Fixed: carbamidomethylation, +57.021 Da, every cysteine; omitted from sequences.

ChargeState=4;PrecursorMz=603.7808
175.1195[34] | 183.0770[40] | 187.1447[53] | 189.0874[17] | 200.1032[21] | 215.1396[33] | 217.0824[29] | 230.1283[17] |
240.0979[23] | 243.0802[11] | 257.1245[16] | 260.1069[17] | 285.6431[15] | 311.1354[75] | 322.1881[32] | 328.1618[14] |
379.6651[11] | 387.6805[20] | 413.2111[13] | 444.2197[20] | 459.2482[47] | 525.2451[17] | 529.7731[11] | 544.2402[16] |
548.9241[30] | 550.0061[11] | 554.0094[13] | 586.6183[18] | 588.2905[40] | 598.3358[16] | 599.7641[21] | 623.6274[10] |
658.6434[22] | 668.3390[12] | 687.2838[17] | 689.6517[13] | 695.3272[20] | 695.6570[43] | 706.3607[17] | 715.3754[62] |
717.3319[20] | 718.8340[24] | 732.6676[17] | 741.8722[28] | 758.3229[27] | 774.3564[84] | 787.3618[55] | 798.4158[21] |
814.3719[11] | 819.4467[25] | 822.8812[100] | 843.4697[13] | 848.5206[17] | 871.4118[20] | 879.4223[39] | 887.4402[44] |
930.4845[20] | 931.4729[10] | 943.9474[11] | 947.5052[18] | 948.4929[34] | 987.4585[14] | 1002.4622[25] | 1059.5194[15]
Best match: EAQQSEIAHRYN(-17.03)DLGEEHFR (confidence 0.50); or EAQQ(-17.03)SEIAHRYNDLGEEHFR (confidence 0.15)
The site of the modification is ambiguous.
Explained peaks (first sequence):
175.1195[34] <y1> | 183.0770[40] <b2-H2O> | 187.1447[53] <?> | 189.0874[17] <?> | 200.1032[21] <?> | 215.1396[33] <?> | 217.0824[29] <?> | 230.1283[17] <y3 2+> |
240.0979[23] <?> | 243.0802[11] <?> | 257.1245[16] <?> | 260.1069[17] <?> | 285.6431[15] <y4-H2O 2+> | 311.1354[75] <b3-H2O> | 322.1881[32] <y2> | 328.1618[14] <int(AQQ)> |
379.6651[11] <?> | 387.6805[20] <y6 2+> | 413.2111[13] <?> | 444.2197[20] <y7 2+> | 459.2482[47] <y3> | 525.2451[17] <?> | 529.7731[11] <?> | 544.2402[16] <b5> |
548.9241[30] <?> | 550.0061[11] <?> | 554.0094[13] <?> | 586.6183[18] <?> | 588.2905[40] <y4> | 598.3358[16] <?> | 599.7641[21] <?> | 623.6274[10] <y15 3+> |
658.6434[22] <?> | 668.3390[12] <?> | 687.2838[17] <?> | 689.6517[13] <?> | 695.3272[20] <y17 3+> | 695.6570[43] <y17 3+ iso1> | 706.3607[17] <?> | 715.3754[62] <?> |
717.3319[20] <y5> | 718.8340[24] <?> | 732.6676[17] <?> | 741.8722[28] <?> | 758.3229[27] <?> | 774.3564[84] <y6> | 787.3618[55] <?> | 798.4158[21] <?> |
814.3719[11] <?> | 819.4467[25] <?> | 822.8812[100] <?> | 843.4697[13] <?> | 848.5206[17] <?> | 871.4118[20] <?> | 879.4223[39] <?> | 887.4402[44] <y7> |
930.4845[20] <?> | 931.4729[10] <?> | 943.9474[11] <?> | 947.5052[18] <?> | 948.4929[34] <?> | 987.4585[14] <?> | 1002.4622[25] <y8> | 1059.5194[15] <?>

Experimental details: Source species: Ursus arctos arctos. Experimental condition: material: blood plasma (EDTA); extract: 50K MWCO filter permeate. enzyme=trypsin. Instrument = Q Exactive HF; fragmentation = HCD.